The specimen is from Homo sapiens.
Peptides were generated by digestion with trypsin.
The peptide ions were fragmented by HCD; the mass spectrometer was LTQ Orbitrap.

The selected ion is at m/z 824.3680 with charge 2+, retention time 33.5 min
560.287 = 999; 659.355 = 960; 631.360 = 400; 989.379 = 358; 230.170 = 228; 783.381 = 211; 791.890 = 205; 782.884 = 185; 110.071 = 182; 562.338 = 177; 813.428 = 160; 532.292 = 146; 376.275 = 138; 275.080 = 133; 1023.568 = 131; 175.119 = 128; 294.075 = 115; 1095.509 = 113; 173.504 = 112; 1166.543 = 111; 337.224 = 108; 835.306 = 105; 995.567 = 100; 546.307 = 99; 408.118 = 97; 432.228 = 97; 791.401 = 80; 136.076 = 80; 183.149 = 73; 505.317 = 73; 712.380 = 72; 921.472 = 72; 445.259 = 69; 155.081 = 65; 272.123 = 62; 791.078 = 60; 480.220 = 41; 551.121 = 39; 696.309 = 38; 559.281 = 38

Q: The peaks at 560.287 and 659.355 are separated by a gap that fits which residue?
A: Peak-to-peak difference 99.068; matches valine (V), residue mass 99.068.

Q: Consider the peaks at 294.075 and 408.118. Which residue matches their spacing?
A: The spacing comes out at 114.043. That corresponds to asparagine (N), residue mass 114.043.

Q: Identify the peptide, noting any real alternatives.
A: (+229.16)-DSQVPGPIGC(+57.02)NC(+57.02)D (confidence 99%)

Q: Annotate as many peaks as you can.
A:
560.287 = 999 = b3; 659.355 = 960 = b4; 631.360 = 400 = a4; 989.379 = 358 = y9; 230.170 = 228 = cleaved tag; 783.381 = 211 = ?; 791.890 = 205 = ?; 782.884 = 185 = ?; 110.071 = 182 = ?; 562.338 = 177 = ?; 813.428 = 160 = b6; 532.292 = 146 = a3; 376.275 = 138 = ?; 275.080 = 133 = internal C(+57.02)N; 1023.568 = 131 = b8; 175.119 = 128 = ?; 294.075 = 115 = y2; 1095.509 = 113 = ?; 173.504 = 112 = ?; 1166.543 = 111 = ?; 337.224 = 108 = ?; 835.306 = 105 = y7; 995.567 = 100 = a8; 546.307 = 99 = ?; 408.118 = 97 = y3; 432.228 = 97 = b2; 791.401 = 80 = ?; 136.076 = 80 = ?; 183.149 = 73 = ?; 505.317 = 73 = ?; 712.380 = 72 = ?; 921.472 = 72 = ?; 445.259 = 69 = ?; 155.081 = 65 = internal PG; 272.123 = 62 = ?; 791.078 = 60 = ?; 480.220 = 41 = ?; 551.121 = 39 = y4-NH3; 696.309 = 38 = ?; 559.281 = 38 = ?

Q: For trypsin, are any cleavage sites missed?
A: None.

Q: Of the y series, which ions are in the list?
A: y2, y3, y7 and y9.